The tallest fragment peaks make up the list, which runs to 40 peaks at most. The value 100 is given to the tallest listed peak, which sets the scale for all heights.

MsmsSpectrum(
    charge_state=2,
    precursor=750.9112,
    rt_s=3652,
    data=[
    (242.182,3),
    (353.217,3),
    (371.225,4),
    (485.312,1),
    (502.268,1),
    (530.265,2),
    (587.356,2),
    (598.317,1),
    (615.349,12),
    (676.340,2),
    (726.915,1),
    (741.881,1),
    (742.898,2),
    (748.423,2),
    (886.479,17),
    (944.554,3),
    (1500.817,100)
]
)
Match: KLEMLPIEC[Carbamidomethyl]IVR
Estimated confidence: 0.90
Mods: carbamidomethylation on C9
Molecular formula: C66H117N17O18S2
Theoretical neutral mass: 1499.8204 Da
Precursor mass error: -8.4 ppm
Backbone bonds with an ion: 5 of 11
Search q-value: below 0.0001
Labelled peaks:
| m/z | ion |
|---|---|
| 676.340 | y5 |
| 886.479 | y7 |
| 242.182 | b2 |
| 371.225 | b3 |
| 502.268 | b4 |
| 615.349 | b5 |
| 530.265 | y4-NH3 |
| 353.217 | b3-H2O |
| 598.317 | b5-NH3 |
| 587.356 | a5 |
| 1500.817 | parent |

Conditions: For digestion, trypsin was used.